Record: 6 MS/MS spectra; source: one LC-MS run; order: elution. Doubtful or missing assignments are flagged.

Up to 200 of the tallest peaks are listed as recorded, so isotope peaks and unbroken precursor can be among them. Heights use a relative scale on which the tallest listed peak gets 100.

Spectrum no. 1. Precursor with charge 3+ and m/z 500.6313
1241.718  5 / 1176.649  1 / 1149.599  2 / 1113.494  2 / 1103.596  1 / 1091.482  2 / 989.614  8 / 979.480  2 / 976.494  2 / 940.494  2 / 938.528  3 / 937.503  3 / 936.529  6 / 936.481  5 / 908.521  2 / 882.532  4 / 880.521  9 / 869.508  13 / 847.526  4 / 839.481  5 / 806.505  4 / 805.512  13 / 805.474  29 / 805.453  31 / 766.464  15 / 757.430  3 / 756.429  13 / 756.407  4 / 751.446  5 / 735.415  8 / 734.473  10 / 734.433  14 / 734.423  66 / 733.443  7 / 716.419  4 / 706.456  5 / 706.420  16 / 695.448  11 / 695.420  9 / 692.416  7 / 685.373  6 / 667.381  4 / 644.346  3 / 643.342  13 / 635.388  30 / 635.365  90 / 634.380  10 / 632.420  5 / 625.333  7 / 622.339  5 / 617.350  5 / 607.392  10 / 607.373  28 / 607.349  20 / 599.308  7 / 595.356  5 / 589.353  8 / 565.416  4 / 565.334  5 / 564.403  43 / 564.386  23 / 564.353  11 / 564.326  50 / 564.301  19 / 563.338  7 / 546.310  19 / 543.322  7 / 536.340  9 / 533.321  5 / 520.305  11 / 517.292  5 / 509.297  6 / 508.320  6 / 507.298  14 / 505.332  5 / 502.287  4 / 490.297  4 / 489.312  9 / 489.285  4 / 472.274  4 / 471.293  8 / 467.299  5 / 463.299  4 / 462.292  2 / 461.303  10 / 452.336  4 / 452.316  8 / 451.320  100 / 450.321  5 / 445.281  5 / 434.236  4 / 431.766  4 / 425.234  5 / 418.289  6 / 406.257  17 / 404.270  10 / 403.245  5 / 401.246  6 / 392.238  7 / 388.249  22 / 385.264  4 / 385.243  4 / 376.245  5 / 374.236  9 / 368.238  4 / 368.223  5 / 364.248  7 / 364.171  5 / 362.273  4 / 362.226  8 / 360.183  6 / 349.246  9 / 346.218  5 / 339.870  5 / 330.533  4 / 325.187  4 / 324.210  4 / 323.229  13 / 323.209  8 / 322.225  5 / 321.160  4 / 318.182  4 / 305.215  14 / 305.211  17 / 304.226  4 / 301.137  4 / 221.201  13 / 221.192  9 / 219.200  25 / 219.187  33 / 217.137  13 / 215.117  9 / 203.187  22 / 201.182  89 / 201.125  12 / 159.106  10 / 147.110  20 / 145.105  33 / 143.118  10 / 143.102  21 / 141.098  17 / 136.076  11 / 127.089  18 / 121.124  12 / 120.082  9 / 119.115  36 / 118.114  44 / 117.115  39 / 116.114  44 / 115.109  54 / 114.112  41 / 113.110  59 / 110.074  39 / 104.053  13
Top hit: [+304.2054]-TTGAVAMLK[+304.2054] (99%)
Calculated monoisotopic mass: 1498.9003 Da
Mass error: -18.8 ppm
Taxon: Arachis hypogaea
Peaks accounted for: immonium M at 104.05, reporter at 113.11, reporter at 114.11, reporter at 115.11, reporter at 116.11, reporter at 117.12, reporter at 118.11, reporter at 119.12, tag ion at 305.21, b1 at 406.26, y1 at 451.32, b2 at 507.30, a3 at 536.34, b3-H2O at 546.31, b3 at 564.33, y2 at 564.40, a4 at 607.37, b4-H2O at 617.35, b4 at 635.37, y3 at 695.45, b5-H2O at 716.42, b5 at 734.43, b6 at 805.47, a7 at 908.52, b7 at 936.53

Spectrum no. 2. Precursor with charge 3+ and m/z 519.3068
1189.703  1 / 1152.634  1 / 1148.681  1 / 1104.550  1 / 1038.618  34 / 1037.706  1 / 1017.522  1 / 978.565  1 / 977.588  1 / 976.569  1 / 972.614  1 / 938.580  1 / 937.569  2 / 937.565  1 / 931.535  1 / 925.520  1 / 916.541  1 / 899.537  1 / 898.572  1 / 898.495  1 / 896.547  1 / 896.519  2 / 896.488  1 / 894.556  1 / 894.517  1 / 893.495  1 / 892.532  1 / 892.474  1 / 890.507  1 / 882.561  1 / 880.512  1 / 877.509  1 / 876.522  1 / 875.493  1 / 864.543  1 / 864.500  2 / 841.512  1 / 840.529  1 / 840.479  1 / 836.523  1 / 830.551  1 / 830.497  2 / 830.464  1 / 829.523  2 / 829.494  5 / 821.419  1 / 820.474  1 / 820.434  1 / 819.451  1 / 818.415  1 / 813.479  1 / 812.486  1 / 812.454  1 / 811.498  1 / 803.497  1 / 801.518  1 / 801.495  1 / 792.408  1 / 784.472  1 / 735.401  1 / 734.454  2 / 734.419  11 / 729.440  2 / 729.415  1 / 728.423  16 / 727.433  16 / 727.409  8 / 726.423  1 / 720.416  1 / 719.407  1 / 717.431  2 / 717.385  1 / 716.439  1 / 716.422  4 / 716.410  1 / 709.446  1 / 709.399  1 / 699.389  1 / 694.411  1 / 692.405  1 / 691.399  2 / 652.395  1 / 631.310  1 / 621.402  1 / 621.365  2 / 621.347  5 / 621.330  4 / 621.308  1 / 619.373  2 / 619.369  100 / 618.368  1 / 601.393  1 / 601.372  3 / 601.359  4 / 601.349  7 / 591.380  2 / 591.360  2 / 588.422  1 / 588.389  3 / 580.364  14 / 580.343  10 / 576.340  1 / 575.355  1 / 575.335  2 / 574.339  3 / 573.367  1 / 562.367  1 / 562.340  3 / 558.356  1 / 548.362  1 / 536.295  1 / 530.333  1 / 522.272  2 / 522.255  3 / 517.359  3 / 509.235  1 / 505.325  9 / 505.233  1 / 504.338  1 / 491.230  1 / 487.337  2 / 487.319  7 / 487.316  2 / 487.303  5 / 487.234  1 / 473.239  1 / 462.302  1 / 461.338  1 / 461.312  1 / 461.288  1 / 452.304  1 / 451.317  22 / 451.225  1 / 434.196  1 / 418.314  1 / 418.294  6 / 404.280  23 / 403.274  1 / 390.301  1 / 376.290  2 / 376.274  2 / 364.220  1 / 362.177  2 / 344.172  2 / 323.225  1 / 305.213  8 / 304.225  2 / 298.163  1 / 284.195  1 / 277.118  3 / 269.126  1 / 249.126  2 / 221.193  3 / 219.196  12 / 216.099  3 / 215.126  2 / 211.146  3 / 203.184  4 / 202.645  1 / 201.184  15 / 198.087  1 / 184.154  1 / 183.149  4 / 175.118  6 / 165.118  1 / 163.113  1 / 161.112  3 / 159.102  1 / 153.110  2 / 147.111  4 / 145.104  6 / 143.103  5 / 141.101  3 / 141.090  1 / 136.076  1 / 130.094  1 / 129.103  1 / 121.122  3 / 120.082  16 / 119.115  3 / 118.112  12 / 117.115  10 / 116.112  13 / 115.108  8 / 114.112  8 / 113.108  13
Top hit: [+304.2054]-VTNPLFEK[+304.2054] (99%)
Calculated monoisotopic mass: 1554.9231 Da
Mass error: -15.7 ppm
Peaks accounted for: reporter at 113.11, reporter at 114.11, reporter at 115.11, reporter at 116.11, reporter at 117.12, reporter at 118.11, reporter at 119.12, reporter at 121.12, tag ion at 305.21, y3(2+) at 364.22, a1 at 376.29, b1 at 404.28, y1 at 451.32, b2-H2O at 487.32, b2 at 505.33, y2-H2O at 562.34, y2 at 580.36, a3 at 591.38, b3-H2O at 601.36, b3 at 619.37, b4-NH3 at 699.39, b4 at 716.42, b4 iso1 at 717.43, y3 at 727.43, a5 at 801.52, b5-H2O at 811.50, b5-NH3 at 812.49, b5 at 829.49, b5 iso1 at 830.50, y5 at 937.57, b6 at 976.57, y7 at 1152.63

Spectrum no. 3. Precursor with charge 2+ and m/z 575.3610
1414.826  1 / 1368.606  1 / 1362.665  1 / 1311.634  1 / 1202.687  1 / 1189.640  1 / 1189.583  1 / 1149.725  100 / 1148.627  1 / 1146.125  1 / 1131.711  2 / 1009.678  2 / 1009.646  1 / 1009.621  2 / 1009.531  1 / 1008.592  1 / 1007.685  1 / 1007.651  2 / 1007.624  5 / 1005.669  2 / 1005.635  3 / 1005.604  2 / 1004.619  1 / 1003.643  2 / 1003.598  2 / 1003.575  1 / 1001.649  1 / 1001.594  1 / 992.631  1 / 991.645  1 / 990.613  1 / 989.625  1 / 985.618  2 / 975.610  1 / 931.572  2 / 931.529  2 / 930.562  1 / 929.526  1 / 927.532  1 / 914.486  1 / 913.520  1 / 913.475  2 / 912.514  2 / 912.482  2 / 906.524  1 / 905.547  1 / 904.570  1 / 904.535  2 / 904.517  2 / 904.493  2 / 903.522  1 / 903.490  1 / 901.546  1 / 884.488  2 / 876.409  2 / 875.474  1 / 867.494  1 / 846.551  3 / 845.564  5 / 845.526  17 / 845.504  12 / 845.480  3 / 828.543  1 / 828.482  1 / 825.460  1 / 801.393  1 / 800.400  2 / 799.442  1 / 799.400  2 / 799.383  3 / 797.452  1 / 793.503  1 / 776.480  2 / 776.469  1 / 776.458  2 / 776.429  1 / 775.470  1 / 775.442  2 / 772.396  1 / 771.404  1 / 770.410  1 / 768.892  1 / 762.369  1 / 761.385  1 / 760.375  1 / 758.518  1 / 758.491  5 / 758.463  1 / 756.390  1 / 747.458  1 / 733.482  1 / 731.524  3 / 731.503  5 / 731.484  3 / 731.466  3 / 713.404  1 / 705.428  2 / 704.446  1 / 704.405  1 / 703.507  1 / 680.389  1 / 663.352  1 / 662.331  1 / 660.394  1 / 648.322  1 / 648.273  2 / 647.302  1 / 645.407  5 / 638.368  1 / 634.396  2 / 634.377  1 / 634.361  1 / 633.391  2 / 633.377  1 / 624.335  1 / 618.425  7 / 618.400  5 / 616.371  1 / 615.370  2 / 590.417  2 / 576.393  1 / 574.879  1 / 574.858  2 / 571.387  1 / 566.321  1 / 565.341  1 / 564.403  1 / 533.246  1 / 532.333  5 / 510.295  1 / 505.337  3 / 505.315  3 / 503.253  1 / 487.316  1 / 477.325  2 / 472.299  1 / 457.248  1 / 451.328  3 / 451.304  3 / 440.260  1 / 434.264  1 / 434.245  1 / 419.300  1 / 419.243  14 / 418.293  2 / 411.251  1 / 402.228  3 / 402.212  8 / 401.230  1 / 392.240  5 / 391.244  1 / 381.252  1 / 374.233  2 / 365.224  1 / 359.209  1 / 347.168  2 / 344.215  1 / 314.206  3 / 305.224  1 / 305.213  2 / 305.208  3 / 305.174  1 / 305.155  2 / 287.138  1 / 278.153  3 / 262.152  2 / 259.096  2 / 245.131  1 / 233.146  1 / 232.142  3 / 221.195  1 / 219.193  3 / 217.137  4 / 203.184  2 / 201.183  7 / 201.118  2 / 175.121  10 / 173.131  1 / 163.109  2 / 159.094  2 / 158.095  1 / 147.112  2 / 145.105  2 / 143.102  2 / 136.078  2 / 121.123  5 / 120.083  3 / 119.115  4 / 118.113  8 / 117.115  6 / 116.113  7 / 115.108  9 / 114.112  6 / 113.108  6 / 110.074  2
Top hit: [+304.2054]-SLLIPFR (55%) / something unlisted (45%)
Peaks accounted for: reporter at 113.11, reporter at 114.11, reporter at 115.11, reporter at 116.11, reporter at 117.12, reporter at 118.11, reporter at 119.12, y1-NH3 at 158.10, y1 at 175.12, y2-NH3 at 305.16, tag ion at 305.21, b1 at 392.24, y3-H2O at 401.23, y3-NH3 at 402.21, y3 at 419.24, a2 at 477.33, b2-H2O at 487.32, b2 at 505.34, y4 at 532.33, a3 at 590.42, b3 at 618.43, y5 at 645.41, a4 at 703.51, b4 at 731.50, y6 at 758.49, b5 at 828.54, b6 at 975.61

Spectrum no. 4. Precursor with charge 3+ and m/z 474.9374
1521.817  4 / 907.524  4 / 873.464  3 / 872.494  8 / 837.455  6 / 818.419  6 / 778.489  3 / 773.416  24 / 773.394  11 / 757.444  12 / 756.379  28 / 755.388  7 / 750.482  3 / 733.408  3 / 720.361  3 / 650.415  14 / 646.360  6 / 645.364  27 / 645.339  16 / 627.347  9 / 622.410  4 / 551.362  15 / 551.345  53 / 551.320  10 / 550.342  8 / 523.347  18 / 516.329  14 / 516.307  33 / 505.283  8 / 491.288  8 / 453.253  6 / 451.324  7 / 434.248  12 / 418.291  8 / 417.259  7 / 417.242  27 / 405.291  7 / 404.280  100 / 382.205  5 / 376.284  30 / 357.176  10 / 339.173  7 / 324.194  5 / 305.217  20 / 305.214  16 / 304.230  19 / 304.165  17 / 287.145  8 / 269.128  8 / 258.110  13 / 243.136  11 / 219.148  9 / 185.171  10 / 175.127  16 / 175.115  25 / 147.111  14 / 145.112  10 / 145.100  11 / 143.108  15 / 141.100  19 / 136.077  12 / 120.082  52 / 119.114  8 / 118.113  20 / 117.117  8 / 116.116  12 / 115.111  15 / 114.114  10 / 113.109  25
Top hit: [+304.2054]-VFVQEVLER (99%)
Calculated monoisotopic mass: 1421.8185 Da
Mass error: -19.8 ppm
Peaks accounted for: reporter at 113.11, reporter at 114.11, reporter at 115.11, reporter at 116.12, reporter at 117.12, reporter at 118.11, reporter at 119.11, int LE at 243.14, int QE at 258.11, y2 at 304.17, tag ion at 305.21, int VQE at 357.18, a1 at 376.28, b1 at 404.28, y3 at 417.24, y4 at 516.31, a2 at 523.35, b2 at 551.35, y5-H2O at 627.35, y5 at 645.36, b3 at 650.42, a4 at 750.48, y6-NH3 at 756.38, y6 at 773.42, b4 at 778.49, y7 at 872.49, b5 at 907.52

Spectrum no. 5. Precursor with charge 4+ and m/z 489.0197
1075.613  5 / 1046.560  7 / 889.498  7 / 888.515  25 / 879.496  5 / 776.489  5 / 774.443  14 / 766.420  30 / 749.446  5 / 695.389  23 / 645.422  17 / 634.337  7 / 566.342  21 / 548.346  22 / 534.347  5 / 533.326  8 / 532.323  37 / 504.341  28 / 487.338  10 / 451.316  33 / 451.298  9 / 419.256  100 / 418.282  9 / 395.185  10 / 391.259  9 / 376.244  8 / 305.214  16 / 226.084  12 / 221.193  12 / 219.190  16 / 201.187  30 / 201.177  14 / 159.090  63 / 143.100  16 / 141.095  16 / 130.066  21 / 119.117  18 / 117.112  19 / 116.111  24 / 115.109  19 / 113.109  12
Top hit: [+304.2054]-NLLENWLAEDK[+304.2054] (99%)
Calculated monoisotopic mass: 1952.0829 Da
Mass error: -17.0 ppm
Peaks accounted for: reporter at 113.11, reporter at 115.11, reporter at 116.11, reporter at 117.11, reporter at 119.12, immonium W at 159.09, tag ion at 305.21, a1 at 391.26, b1 at 419.26, y1 at 451.32, a2 at 504.34, y2 at 566.34, b3 at 645.42, y3 at 695.39, y4 at 766.42, y5 at 879.50, b5 at 888.52

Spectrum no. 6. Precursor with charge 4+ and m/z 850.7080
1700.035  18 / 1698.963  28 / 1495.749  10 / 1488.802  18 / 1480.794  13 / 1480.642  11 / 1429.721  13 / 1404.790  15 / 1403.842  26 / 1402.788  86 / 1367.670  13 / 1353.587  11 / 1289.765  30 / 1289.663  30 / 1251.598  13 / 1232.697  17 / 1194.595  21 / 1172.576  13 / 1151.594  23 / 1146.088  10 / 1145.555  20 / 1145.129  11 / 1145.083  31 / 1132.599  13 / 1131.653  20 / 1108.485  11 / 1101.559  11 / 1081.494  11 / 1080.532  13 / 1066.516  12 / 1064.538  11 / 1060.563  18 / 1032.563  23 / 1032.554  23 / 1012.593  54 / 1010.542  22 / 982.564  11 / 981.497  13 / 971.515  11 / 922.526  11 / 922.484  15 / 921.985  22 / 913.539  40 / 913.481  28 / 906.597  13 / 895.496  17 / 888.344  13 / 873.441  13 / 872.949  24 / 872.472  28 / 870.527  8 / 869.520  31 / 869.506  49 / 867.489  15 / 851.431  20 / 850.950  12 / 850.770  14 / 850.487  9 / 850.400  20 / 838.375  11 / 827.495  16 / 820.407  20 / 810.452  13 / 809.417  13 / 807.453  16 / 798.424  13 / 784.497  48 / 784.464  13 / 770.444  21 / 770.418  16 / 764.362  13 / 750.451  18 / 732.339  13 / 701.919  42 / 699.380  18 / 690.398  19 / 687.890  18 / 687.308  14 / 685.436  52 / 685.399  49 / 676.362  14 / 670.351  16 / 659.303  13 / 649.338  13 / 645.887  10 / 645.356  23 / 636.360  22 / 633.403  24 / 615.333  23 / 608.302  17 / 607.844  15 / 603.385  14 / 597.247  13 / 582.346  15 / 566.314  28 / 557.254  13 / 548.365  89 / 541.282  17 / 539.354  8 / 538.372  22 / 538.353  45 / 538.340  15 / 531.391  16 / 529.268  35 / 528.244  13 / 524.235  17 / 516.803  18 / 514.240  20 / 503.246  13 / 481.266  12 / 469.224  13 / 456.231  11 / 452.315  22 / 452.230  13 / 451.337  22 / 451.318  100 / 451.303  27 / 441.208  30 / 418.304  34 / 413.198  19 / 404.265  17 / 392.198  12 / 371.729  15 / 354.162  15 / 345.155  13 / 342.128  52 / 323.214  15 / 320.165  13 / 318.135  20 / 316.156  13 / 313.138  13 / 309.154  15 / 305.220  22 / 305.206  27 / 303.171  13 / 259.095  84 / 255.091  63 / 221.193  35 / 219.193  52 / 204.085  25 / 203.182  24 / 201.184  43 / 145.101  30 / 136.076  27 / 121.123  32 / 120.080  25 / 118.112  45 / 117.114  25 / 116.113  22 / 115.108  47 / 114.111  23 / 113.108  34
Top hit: [+304.2054]-INTHVYVTGLPEDVTTDEVVEVFSK[+304.2054] (99%)
Calculated monoisotopic mass: 3398.8071 Da
Mass error: -1.2 ppm
Taxon: Arachis hypogaea
Peaks accounted for: reporter at 113.11, reporter at 114.11, reporter at 115.11, reporter at 116.11, reporter at 117.11, reporter at 118.11, immonium Y at 136.08, int PED at 342.13, b1 at 418.30, y1 at 451.32, b6(2+) at 516.80, y2 at 538.35, y2 iso1 at 539.35, b8-H2O(2+) at 607.84, b9-H2O(2+) at 636.36, b9(2+) at 645.36, y11-H2O(2+) at 770.42, b4 at 770.44, y4 at 784.50, b5 at 869.52, b5 iso1 at 870.53, b13(2+) at 872.47, b14-NH3(2+) at 913.48, y5 at 913.54, b14(2+) at 921.99, b14(2+) iso1 at 922.48, y6 at 1012.59, b6 at 1032.56, b7 at 1131.65, b18(2+) at 1145.08, b19(2+) at 1194.60, b8 at 1232.70, b10 at 1402.79

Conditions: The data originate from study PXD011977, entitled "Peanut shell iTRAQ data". Species of origin: Arachis hypogaea. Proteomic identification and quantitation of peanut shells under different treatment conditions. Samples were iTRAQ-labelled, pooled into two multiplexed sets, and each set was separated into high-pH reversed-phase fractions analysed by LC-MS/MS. Sample conditions: run type: fraction series; material: shell; extract: high-pH reversed-phase peptide fraction; itraq channels: mixed treatment conditions. Digestion was done with trypsin. Acquisition was done on TripleTOF 5600.